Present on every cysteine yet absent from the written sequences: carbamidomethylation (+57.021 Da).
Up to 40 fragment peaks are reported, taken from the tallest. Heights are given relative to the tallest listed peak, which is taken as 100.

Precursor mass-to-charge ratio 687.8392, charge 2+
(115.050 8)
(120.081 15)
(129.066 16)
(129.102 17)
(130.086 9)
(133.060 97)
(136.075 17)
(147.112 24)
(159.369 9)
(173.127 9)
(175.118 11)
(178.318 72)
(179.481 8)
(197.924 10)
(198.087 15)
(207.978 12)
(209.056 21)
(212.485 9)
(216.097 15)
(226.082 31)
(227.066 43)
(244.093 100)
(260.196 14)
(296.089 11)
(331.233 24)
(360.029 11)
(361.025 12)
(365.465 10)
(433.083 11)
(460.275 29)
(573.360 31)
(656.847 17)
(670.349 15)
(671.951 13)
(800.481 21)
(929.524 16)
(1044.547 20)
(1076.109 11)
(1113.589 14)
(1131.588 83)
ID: DQSDENILEALK
Est. probability: 99%
Mods: none
Elemental formula: C57H95N15O24
Calculated mass: 1373.6674 Da
Matched intensity: 53%
Bond coverage: 9 of 11
Observed mass: 1373.664 Da
Marked peaks: 129.102 [y1-18], 130.086 [y1-17], 147.112 [y1], 216.097 [a2], 226.082 [b2-18], 227.066 [b2-17], 244.093 [b2], 260.196 [y2], 331.233 [y3], 460.275 [y4], 573.360 [y5], 800.481 [y7], 929.524 [y8], 1044.547 [y9], 1113.589 [y10-18], 1131.588 [y10]

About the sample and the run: The sample material stems from Xenopus laevis. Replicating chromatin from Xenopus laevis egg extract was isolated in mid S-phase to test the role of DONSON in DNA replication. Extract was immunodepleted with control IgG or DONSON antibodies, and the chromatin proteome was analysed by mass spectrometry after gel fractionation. The sample: material: egg extract replicating chromatin; fraction: band 02. Enzyme: trypsin. Instrument for these spectra: Orbitrap Fusion Lumos.